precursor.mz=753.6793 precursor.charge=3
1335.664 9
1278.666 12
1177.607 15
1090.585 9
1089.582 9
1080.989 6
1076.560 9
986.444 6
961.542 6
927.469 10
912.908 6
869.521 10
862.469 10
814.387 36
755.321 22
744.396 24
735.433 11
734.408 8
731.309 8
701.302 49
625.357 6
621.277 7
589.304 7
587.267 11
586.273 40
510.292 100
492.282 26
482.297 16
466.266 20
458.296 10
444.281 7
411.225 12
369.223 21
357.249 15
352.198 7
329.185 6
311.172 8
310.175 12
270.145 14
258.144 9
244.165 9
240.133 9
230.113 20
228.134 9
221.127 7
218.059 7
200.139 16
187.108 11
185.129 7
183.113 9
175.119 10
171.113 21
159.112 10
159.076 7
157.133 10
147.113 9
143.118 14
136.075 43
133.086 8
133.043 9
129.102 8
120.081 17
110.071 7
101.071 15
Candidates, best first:
  VSTFGESHGGGVGC(cam)IIDGC(cam)PPR, probability 0.90
Mods: carbamidomethylation on C14 and carbamidomethylation on C19
Calculated monoisotopic mass: 2258.0208 Da
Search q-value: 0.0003
Neutral mass: 2258.016 Da
Order not shown by the fragments: V1-S2, G5-C14, G18-C19
Marked peaks:
175.12,y_1
369.22,y_3
586.27,y_5
701.30,y_6
814.39,y_7
927.47,y_8
912.91,y_18^2+
986.44,y_19^2+
187.11,b_2
352.20,y_3-NH3
270.15,b_3-H2O
159.11,a_2
110.07,Imm-H
120.08,Imm-F
133.04,Imm-C(cam)

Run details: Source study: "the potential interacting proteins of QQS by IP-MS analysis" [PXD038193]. Source organism: Arabidopsis thaliana. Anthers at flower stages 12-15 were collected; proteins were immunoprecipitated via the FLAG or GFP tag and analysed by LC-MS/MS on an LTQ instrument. Recorded for this sample: material: anthers; time: flower stage 12-15; genotype: QQS overexpression (35S:QQS-Flag); extract: anti-FLAG immunoprecipitation. The digesting enzyme was trypsin. Fragmentation by HCD; spectra measured on LTQ.